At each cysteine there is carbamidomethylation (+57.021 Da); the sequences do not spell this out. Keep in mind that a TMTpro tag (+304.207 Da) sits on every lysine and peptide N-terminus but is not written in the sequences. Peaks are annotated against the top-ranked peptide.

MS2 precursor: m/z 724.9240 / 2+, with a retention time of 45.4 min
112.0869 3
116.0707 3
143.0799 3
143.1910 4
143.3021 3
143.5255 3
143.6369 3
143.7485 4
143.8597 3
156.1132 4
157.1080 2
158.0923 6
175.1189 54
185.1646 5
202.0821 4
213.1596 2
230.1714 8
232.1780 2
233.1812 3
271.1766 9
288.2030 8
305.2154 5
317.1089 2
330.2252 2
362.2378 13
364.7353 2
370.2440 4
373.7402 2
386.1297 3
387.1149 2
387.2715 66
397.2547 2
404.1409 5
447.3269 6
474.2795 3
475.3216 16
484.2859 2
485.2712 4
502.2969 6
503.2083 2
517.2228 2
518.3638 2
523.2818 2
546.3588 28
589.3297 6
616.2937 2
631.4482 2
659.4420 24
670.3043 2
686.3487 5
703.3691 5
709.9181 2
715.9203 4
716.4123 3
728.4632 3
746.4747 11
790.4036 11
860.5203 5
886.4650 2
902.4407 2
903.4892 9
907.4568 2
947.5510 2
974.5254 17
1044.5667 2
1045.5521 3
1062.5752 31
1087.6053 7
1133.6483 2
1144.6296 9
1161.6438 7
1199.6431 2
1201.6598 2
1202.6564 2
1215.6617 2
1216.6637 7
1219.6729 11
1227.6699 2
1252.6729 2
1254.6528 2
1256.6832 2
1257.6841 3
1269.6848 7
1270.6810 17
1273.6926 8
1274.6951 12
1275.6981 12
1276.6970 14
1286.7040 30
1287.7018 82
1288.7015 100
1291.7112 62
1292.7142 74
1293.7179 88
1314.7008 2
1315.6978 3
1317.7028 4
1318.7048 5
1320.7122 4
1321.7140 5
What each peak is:
y1 +R: 175.1189
y2 +I: 288.2030
y3 +V: 387.2715
y4 +D: 502.2969
y5 +S: 589.3297
y6 +N: 703.3691
y7 +S: 790.4036
y8 +L: 903.4892
y9 +A: 974.5254
y10 +L: 1087.6053
b1 +G: 362.2378
b2 +L: 475.3216
b3 +A: 546.3588
b4 +L: 659.4420
b5 +S: 746.4747
b6 +N: 860.5203
b7 +S: 947.5510
b8 +D: 1062.5752
b9 +V: 1161.6438
y1-H2O: 157.1080
y1-NH3: 158.0923
y2-NH3: 271.1766
y3-NH3: 370.2440
y4-H2O: 484.2859
y4-NH3: 485.2712
y6-NH3: 686.3487
y8-NH3: 886.4650
b5-H2O: 728.4632
b8-H2O: 1044.5667
b8-NH3: 1045.5521
b9-NH3: 1144.6296
a2: 447.3269
a3: 518.3638
a4: 631.4482
a9: 1133.6483
prec-H2O²⁺: 715.9203
prec-NH3²⁺: 716.4123
NSD internal: 317.1089
SNSD internal: 404.1409
imm R-NH3: 112.0869
cleaved tag: 305.2154
Possible identities:
1. GLALSNSDVIR	99%
Modifications: only the fixed ones
Chemical formula: C56[13C]7H110N16[15N]2O20
Calculated monoisotopic mass: 1447.8319 Da
Mass error: +1.0 ppm
Matched intensity: 39%
Backbone bonds with an ion: 10 of 10
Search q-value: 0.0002
Source protein: Ubiquitin carboxyl-terminal hydrolase isozyme L5 (UCHL5, Q9Y5K5)
Residues: 127-137
Neutral mass: 1447.833 Da
Residues whose order the peaks leave open: none

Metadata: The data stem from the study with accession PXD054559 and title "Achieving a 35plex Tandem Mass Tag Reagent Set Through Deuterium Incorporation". Sample organism: Homo sapiens. Sample conditions: material: cells. enzyme=trypsin. The method of fragmentation was HCD.